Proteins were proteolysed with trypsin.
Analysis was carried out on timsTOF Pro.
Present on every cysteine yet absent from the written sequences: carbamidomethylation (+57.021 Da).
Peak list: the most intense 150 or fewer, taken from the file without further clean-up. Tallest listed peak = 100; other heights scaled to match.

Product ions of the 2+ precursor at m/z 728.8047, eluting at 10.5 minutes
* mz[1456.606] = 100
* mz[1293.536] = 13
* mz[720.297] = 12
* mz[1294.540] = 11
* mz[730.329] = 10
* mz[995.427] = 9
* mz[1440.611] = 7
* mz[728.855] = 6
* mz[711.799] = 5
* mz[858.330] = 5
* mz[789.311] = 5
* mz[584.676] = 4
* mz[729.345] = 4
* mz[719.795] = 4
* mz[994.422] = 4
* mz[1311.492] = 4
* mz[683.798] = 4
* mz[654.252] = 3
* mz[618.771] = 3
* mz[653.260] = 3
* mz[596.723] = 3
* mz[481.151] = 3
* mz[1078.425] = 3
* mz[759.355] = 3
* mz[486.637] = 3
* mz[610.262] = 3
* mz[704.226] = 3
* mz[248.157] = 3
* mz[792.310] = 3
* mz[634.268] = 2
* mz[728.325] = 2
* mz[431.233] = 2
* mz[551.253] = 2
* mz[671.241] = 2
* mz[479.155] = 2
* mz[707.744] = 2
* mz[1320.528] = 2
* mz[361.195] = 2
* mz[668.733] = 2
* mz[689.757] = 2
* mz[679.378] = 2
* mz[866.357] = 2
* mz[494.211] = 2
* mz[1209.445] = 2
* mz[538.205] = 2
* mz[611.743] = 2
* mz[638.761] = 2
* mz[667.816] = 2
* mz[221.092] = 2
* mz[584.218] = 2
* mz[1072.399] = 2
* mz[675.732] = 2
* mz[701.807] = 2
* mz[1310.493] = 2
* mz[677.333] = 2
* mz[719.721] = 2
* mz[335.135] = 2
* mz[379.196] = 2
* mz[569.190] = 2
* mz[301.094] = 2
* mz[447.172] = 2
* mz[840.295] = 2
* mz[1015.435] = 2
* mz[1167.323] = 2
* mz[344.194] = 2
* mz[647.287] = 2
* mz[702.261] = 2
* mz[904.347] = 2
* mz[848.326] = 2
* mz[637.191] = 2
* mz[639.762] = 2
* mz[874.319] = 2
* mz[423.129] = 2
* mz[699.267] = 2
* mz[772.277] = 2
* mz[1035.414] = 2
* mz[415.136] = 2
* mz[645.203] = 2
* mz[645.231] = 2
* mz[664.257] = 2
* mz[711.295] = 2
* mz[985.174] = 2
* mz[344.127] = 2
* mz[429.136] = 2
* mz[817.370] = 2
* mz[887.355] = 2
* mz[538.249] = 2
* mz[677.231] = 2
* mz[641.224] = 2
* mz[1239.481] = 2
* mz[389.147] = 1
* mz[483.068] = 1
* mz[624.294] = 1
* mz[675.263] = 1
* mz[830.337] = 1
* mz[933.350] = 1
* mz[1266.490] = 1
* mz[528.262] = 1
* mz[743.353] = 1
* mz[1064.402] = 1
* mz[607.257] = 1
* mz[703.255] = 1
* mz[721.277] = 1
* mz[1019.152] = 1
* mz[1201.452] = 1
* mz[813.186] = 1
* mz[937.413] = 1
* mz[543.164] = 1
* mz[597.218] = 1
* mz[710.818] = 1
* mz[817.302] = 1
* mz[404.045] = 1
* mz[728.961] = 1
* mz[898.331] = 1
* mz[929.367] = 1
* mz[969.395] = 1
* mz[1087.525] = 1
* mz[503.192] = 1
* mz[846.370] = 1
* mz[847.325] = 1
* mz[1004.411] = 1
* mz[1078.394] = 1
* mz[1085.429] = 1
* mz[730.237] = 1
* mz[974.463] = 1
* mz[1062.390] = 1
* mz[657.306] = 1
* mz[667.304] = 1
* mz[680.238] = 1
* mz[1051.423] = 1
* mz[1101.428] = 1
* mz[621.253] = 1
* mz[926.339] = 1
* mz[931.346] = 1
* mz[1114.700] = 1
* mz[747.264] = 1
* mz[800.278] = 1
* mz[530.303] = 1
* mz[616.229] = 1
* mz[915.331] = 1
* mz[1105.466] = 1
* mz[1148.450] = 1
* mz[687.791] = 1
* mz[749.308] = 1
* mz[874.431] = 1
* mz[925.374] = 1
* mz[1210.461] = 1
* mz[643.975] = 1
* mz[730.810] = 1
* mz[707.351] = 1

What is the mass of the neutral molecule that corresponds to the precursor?
1455.595 Da, which is the difference m/z − 1.00728 multiplied by 2.

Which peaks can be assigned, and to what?
1456.606 prec
1293.536 y12
720.297 prec-NH3²⁺
1294.540 y12 isotope
789.311 a7
719.795 prec-H2O²⁺
994.422 y9
618.771 y11²⁺
596.723 b11-NH3²⁺
1078.425 b10
759.355 y7-H2O
610.262 y11-NH3²⁺
248.157 y2
361.195 y3-H2O
1209.445 b11
638.761 y12-NH3²⁺
221.092 b2
1310.493 b12
335.135 b3
379.196 y3
647.287 y12²⁺
874.319 b8
937.413 y8
817.302 b7
503.192 b5-NH3
680.238 b6
931.346 b9
800.278 b7-NH3
1105.466 y10-NH3

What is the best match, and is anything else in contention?
YGNQGCHGGFMTK - 0.99

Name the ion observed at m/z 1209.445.
The signal at m/z 1209.445 corresponds to b11, namely the first 11 residues (YGNQGCHGGFM), charge 1+.

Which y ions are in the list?
y2, y3, y8, y9, y11 and y12.